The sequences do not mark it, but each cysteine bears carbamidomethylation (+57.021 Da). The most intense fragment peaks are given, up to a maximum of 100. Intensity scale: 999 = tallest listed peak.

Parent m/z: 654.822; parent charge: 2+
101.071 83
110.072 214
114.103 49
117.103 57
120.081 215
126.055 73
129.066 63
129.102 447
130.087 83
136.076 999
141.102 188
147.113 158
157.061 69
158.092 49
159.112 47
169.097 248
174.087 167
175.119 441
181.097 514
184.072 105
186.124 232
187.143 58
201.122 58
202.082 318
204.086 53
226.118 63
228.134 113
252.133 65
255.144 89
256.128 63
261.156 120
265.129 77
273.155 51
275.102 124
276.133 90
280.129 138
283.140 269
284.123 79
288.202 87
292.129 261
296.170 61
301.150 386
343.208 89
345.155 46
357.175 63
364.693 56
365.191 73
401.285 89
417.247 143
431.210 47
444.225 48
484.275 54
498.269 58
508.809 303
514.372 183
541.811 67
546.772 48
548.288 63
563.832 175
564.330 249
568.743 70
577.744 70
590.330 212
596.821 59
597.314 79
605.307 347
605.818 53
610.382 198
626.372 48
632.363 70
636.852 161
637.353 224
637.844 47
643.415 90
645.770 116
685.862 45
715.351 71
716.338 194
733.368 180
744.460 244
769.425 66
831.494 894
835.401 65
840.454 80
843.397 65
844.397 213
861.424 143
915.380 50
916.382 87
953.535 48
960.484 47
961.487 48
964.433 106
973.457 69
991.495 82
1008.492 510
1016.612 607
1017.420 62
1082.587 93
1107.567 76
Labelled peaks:
* 147.113 = y1
* 261.156 = y2
* 417.247 = y3
* 548.288 = y4
* 605.307 = y5
* 733.368 = y6
* 861.424 = y7
* 1008.492 = y8
* 1107.567 = y9
* 202.082 = b2
* 301.150 = b3
* 129.102 = y1-18
* 130.087 = y1-17
* 716.338 = y6-17
* 844.397 = y7-17
* 184.072 = b2-18
* 283.140 = b3-18
* 284.123 = b3-17
* 174.087 = a2
* 273.155 = a3
* 101.071 = immonium Q
* 120.081 = immonium F
ID: NSVFQQGMK[Formyl]NK
Reliability: very likely
Runners-up: none in contention
Formula: C55H89N17O18S
Calculated mass: 1307.6292 Da
Matched intensity: 29%
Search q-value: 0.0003
Stretches of unproven order: N1-S2

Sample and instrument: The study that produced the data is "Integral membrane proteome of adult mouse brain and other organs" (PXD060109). Taxonomy: Mus musculus. The protein sample was treated with trypsin for digestion.